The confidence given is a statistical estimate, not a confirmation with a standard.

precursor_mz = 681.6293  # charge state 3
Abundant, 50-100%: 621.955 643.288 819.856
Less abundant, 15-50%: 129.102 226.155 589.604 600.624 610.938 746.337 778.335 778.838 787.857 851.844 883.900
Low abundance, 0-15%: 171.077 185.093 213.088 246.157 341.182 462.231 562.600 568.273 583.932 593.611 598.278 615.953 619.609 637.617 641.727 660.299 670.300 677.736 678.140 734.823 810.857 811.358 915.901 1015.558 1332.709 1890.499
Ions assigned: 246.16 (y(2)), 462.23 (y(4)), 670.30 (y(11)++), 734.82 (y(12)++), 778.34 (y(13)++), 915.90 (y(15)++), 610.94 (y(15)+++), 643.29 (y(16)+++), 213.09 (b(2)), 341.18 (b(3)), 746.34 (y(13)-CH4SO++), 883.90 (y(15)-CH4SO++), 185.09 (a(2)), 660.30 (parent-CH4SO+++), 778.84 (y(13)++ 13C)
Sequences that fit:
* DPKM[Oxidation]SETERQSM[Oxidation]ESERA, strong
Mods: oxidation on M4 and oxidation on M12
Chemical formula: C78H131N25O35S2
Theoretical neutral mass: 2041.8681 Da
Matched intensity: 41%
Bonds covered: 8 of 16
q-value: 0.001
Order not shown by the fragments: T7-E13, S14-E15, R16-A17

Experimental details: Peptides were produced with Asp-N as the protease. The instrument in this experiment was Orbitrap Exploris 480; ions were fragmented by HCD.